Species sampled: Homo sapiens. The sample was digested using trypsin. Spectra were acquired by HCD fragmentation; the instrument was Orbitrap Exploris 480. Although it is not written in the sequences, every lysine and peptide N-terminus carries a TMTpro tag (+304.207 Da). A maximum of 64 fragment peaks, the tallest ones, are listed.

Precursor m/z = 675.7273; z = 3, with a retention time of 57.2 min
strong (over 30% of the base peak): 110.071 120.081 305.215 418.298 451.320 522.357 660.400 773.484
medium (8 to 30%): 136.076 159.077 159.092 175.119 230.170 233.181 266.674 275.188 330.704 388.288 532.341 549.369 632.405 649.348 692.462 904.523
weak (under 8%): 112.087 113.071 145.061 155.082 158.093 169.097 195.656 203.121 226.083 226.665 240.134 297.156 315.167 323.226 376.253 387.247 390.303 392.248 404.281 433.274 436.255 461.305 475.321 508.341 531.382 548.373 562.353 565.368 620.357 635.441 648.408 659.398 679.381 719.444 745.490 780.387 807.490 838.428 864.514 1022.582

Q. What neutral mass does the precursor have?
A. Taking the proton mass 1.00728 off the m/z and then multiplying by 3 gives 2024.160 Da.

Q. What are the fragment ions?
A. y(1) at 451.32 | y(2) at 522.36 | y(3) at 635.44 | y(4) at 692.46 | y(5) at 807.49 | y(6) at 864.51 | y(8) at 1022.58 | b(1) at 418.30 | b(2) at 532.34 | b(3) at 660.40 | b(4) at 773.48 | b(5) at 904.52 | a(1) at 390.30 | a(3) at 632.41 | a(4) at 745.49 | internal GT at 159.08 | internal VGTG at 315.17 | cleaved tag at 305.22

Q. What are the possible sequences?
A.
#1 LNQIMVGTGN[Deamidated]GLAK [0.99]

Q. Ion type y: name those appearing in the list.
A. y1, y2, y3, y4, y5, y6 and y8.

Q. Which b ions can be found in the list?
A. b1, b2, b3, b4 and b5.

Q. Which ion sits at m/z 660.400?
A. The peak at m/z 660.400 belongs to b(3), i.e. the first 3 residues (LNQ), charge 1+.

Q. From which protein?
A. WD repeat-containing protein 70 (WDR70, Q9NW82), residues 483 to 496.